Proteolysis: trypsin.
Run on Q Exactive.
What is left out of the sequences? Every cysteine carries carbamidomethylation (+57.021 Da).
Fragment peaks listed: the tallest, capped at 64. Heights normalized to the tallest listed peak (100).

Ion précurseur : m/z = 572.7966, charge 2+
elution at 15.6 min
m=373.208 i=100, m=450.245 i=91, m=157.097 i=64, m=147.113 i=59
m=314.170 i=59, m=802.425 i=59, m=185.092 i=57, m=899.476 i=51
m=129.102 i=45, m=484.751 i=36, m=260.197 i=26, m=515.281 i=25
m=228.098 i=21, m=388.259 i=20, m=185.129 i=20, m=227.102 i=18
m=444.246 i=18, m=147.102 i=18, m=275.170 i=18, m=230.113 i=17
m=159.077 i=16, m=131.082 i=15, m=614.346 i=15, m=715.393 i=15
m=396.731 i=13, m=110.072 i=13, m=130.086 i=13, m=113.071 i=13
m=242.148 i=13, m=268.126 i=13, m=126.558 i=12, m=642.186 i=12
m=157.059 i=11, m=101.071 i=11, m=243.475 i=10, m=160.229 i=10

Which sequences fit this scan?
- ASSPSTVAAPEK: very strong

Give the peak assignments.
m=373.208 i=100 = y3, m=450.245 i=91 = y9^2, m=157.097 i=64 = SP-CO internal, m=147.113 i=59 = y1
m=314.170 i=59 = ?, m=802.425 i=59 = y8, m=185.092 i=57 = SP internal, m=899.476 i=51 = y9
m=129.102 i=45 = y1-H2O, m=484.751 i=36 = y10-H2O^2, m=260.197 i=26 = ?, m=515.281 i=25 = y5
m=228.098 i=21 = b3-H2O, m=388.259 i=20 = ?, m=185.129 i=20 = ?, m=227.102 i=18 = PE internal
m=444.246 i=18 = y4, m=147.102 i=18 = ?, m=275.170 i=18 = ?, m=230.113 i=17 = ?
m=159.077 i=16 = b2, m=131.082 i=15 = a2, m=614.346 i=15 = y6, m=715.393 i=15 = y7
m=396.731 i=13 = ?, m=110.072 i=13 = ?, m=130.086 i=13 = y1-NH3, m=113.071 i=13 = ?
m=242.148 i=13 = VAA internal, m=268.126 i=13 = ?, m=126.558 i=12 = ?, m=642.186 i=12 = ?
m=157.059 i=11 = ?, m=101.071 i=11 = ?, m=243.475 i=10 = ?, m=160.229 i=10 = ?